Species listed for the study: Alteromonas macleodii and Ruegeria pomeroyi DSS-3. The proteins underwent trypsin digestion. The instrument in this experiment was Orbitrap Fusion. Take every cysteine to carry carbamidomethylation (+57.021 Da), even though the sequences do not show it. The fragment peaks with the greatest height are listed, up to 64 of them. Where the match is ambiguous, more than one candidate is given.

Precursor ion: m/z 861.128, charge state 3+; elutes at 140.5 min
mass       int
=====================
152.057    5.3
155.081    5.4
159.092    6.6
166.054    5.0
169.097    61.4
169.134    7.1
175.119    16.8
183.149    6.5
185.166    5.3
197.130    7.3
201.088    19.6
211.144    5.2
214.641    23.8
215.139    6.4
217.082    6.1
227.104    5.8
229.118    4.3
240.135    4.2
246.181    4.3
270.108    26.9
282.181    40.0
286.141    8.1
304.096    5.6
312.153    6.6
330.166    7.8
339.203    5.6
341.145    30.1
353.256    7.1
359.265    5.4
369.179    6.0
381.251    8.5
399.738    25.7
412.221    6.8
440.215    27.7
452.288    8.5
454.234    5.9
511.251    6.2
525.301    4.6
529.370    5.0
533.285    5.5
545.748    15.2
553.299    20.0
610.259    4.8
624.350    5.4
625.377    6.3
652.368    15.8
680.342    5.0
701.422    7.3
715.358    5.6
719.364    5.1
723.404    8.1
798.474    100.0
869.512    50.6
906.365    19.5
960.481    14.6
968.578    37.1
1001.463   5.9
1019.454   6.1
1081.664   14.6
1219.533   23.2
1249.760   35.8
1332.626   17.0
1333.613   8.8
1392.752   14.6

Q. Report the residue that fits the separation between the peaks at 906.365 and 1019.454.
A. The gap amounts to 113.089; the matching residue is leucine or isoleucine (L/I) at residue mass 113.084.

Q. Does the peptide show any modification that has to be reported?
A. No reportable modification.

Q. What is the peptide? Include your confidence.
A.
* WTETGAEMLAELPALVAPGDAVLVK (0.90)

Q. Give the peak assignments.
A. 798.474 = y8, 169.097 = internal PA, 869.512 = y9, 282.181 = internal LPA, 968.578 = y10, 1249.760 = y13, 341.145 = internal APGD, 440.215 = internal PGDAV, 270.108 = internal PGD, 399.738 = y8²⁺, 1219.533 = b11, 553.299 = internal PGDAVL, 201.088 = internal AE, 906.365 = b8, 1332.626 = b12, 1081.664 = y11, 452.288 = internal PALVA, 381.251 = internal PALV, 286.141 = internal DAV, 701.422 = y7, 159.092 = Imm-W, 183.149 = internal LP-CO, 625.377 = y13²⁺, 1019.454 = b9, 155.081 = internal PG, 359.265 = y3, 211.144 = internal LP, 529.370 = y5, 246.181 = y2